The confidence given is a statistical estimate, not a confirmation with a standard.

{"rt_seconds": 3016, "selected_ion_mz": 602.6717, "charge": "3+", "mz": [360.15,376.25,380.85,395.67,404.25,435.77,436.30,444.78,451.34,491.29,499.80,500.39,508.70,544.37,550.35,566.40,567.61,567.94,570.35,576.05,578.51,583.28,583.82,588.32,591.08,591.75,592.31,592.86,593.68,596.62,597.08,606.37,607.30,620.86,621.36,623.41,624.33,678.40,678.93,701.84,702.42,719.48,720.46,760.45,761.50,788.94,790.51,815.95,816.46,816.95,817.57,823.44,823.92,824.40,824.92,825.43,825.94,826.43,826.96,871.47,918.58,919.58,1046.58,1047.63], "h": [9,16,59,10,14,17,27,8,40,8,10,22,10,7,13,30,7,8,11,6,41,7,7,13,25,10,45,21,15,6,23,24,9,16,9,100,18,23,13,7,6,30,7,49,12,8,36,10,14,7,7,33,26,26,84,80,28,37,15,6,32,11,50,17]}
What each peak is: y1 at 451.34 | y2 at 566.40 | y3 at 623.41 | y4 at 760.45 | y4 2+ at 380.85 | y5 2+ at 444.78 | y6 2+ at 508.70 | y7 2+ at 544.37 | y10 2+ at 701.84 | b1 at 404.25 | b2 at 491.29 | b3 at 606.37 | b4 at 719.48 | b5 at 790.51 | b5 2+ at 395.67 | b6 at 918.58 | b7 at 1046.58 | b8 2+ at 592.31 | b9 2+ at 620.86 | b10 2+ at 678.40 | y5-NH3 at 871.47 | b3-H2O at 588.32 | b8-H2O 2+ at 583.28 | a1 at 376.25 | a3 at 578.51 | b3 isotope at 607.30 | y3 isotope at 624.33 | b4 isotope at 720.46 | y4 isotope at 761.50 | b6 isotope at 919.58 | b7 isotope at 1047.63
Proposed peptide: [+304.2071]-VSDLAQQHGDK[+304.2071] - 99%
Modifications: a TMTpro tag on the N-terminus and a TMTpro tag on K11
Molecular formula: C65[13C]14H130N18[15N]4O25
Calculated monoisotopic mass: 1804.9929 Da
Precursor error: +0.2 ppm
Explained intensity: 54%
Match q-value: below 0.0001
Protein match: Antitoxin (KY5_5916c, A0A291QHH2)
Precursor neutral mass: 1804.993 Da
Residues the ladder does not order: none

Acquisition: The sample analysed here came from Streptomyces formicae. Recorded for this sample: material: whole-cell biomass; medium: SFM agar; time: 5 days growth. The protein sample was treated with trypsin for digestion. Instrument: Orbitrap Eclipse; fragmentation: CID. Fragment m/z values are accurate only to about 0.5.